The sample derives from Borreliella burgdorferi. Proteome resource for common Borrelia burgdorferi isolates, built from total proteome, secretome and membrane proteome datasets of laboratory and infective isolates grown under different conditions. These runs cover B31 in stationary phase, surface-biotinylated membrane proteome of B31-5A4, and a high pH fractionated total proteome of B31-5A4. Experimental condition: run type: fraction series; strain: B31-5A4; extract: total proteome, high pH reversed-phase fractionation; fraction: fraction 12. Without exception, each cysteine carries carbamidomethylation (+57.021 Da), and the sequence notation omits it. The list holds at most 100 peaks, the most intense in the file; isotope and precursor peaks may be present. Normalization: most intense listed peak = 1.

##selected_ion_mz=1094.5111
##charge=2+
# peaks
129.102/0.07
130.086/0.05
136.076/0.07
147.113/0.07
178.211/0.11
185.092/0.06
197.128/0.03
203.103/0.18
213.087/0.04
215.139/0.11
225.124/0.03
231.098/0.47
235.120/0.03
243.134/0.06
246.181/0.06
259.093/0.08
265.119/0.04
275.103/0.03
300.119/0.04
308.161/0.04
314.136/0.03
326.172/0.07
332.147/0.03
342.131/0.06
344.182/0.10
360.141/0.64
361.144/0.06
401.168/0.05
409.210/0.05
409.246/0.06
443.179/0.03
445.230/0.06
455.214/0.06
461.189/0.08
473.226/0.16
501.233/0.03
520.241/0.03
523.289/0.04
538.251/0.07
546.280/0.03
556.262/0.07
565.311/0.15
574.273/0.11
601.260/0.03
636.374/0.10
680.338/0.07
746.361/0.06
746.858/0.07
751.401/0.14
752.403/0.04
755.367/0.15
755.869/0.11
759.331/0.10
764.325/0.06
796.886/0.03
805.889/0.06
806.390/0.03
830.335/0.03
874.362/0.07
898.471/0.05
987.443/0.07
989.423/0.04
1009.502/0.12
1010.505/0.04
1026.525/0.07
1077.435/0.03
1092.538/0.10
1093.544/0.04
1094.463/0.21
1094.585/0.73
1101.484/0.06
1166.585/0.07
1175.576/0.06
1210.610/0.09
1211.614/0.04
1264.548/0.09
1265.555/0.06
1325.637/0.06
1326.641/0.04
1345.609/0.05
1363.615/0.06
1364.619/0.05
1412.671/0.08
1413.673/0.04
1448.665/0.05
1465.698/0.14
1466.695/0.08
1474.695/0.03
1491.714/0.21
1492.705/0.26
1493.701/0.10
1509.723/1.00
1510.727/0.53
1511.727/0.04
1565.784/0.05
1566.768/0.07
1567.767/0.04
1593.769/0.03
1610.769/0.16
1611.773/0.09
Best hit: unknown